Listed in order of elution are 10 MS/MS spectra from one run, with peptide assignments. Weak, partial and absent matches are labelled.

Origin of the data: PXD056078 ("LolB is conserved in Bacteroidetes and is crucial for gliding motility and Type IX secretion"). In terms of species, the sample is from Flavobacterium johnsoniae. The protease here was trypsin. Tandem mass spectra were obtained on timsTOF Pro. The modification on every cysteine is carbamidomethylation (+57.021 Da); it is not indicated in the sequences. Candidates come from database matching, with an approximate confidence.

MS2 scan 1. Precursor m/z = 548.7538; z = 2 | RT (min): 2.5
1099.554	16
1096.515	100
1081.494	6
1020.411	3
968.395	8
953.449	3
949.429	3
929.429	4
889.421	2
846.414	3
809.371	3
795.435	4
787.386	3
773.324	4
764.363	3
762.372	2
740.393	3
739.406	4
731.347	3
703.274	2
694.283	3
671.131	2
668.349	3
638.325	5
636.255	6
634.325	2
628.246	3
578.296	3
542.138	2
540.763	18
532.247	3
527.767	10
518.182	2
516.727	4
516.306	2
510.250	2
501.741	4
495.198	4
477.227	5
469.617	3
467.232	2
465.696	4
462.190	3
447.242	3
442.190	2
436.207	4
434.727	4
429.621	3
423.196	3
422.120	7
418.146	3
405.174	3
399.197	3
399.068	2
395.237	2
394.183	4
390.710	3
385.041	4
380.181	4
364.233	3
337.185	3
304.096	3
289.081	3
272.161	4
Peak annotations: none made
Potential peptides: no peptide assigned
Neutral mass: 1095.493 Da

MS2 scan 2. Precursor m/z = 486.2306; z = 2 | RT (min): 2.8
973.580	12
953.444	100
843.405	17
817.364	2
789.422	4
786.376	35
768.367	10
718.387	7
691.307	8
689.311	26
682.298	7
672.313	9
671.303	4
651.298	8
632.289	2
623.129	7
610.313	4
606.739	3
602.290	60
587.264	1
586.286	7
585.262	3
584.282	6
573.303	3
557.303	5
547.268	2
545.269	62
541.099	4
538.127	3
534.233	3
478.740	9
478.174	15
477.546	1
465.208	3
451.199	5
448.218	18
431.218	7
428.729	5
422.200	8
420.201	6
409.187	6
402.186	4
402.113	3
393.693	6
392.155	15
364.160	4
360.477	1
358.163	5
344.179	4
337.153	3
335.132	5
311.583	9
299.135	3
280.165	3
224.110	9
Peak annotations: none made
Potential peptides: no confident match
Neutral mass: 970.447 Da

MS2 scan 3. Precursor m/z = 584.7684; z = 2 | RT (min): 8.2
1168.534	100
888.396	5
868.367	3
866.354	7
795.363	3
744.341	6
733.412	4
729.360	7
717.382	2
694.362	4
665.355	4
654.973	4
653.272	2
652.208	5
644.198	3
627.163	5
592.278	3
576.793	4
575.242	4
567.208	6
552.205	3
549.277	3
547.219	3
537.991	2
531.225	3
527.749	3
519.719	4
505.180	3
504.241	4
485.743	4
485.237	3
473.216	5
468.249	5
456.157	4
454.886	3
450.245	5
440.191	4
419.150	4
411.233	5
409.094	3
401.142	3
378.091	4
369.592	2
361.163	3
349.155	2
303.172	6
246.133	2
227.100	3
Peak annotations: none made
Potential peptides: no confident match
Neutral mass: 1167.522 Da

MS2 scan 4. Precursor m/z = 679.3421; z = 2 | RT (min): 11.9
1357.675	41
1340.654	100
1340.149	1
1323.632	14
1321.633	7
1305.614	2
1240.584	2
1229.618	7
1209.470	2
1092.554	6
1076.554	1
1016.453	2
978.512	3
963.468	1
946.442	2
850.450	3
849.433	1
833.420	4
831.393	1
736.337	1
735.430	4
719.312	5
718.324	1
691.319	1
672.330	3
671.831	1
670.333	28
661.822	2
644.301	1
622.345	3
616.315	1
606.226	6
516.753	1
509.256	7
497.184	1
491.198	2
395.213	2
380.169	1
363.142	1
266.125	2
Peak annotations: none made
Potential peptides: unassigned
Neutral mass: 1356.670 Da

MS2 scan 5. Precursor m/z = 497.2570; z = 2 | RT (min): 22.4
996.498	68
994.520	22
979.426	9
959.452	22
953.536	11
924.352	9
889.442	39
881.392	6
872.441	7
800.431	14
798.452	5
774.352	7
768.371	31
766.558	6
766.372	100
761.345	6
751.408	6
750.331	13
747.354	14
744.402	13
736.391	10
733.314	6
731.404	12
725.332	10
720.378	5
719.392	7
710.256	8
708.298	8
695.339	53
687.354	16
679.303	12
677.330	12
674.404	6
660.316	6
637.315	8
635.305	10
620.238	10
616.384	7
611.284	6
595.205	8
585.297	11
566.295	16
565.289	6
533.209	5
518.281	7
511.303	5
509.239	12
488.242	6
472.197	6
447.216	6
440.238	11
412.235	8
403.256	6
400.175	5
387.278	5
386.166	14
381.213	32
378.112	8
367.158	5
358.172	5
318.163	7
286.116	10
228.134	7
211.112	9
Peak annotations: 381.213 is y3+ +FSK | 566.295 is y5+ +NA | 695.339 is y6+ +E | 766.372 is y7+ +A | 440.238 is y8++ +L | 228.134 is b2+ +NL | 677.330 is y6-H2O+ | 488.242 is precursor-H2O++ | 386.166 is int. AENA
Potential peptides: {"NLAENAFSK": "fairly high"}
Mods: none
Chemical formula: C43H68N12O15
Error: +6.8 ppm
Protein match: 3-oxoacyl-(Acyl-carrier-protein) synthase-like protein (Fjoh_1087, A5FKZ7)
Neutral mass: 992.499 Da

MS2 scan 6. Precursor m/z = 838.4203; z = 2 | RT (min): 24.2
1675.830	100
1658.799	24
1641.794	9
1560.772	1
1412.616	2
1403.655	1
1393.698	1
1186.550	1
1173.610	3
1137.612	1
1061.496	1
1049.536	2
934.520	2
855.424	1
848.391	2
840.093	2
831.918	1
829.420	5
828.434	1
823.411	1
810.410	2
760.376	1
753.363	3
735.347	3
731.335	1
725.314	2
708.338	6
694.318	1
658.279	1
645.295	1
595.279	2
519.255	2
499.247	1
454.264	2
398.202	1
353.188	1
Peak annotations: none made
Potential peptides: none found
Neutral mass: 1674.826 Da

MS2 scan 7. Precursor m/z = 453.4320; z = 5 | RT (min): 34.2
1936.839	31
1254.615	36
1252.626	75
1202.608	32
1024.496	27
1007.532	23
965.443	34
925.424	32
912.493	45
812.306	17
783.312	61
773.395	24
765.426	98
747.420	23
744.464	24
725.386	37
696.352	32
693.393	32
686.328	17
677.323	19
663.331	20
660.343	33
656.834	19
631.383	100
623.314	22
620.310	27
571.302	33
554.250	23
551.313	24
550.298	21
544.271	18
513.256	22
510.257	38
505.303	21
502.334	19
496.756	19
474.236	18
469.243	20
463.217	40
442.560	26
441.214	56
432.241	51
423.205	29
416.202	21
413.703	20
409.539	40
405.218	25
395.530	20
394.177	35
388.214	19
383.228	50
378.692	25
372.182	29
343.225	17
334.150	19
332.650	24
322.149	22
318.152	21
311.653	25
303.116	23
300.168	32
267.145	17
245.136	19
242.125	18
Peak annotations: none made
Potential peptides: no peptide assigned
Neutral mass: 2262.124 Da

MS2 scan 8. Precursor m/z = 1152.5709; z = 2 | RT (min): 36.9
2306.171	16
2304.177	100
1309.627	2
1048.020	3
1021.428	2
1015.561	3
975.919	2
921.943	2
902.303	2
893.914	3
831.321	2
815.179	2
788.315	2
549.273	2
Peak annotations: none made
Potential peptides: unknown
Neutral mass: 2303.127 Da

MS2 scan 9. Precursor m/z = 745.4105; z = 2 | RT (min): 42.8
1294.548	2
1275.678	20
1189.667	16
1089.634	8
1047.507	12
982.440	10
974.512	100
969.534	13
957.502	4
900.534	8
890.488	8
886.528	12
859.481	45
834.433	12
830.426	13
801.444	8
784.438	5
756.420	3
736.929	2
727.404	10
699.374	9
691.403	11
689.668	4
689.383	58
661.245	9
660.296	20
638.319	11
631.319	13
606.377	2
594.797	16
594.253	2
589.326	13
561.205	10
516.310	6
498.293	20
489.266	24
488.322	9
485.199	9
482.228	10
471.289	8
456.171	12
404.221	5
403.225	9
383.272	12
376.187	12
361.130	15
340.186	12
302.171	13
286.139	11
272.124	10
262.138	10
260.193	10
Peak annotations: none made
Potential peptides: none found
Neutral mass: 1488.806 Da

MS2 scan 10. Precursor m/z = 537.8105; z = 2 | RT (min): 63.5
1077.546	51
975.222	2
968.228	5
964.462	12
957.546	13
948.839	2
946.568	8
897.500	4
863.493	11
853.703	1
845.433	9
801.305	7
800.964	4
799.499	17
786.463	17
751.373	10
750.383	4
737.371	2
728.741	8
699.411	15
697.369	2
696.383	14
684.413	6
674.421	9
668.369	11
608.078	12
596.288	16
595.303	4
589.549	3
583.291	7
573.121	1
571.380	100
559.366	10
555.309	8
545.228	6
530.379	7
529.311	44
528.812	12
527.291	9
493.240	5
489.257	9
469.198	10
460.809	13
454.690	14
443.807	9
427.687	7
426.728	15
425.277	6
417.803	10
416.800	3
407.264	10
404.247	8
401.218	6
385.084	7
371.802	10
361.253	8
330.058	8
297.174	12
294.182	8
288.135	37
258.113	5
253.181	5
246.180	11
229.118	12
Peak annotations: none made
Potential peptides: no confident match
Neutral mass: 1073.606 Da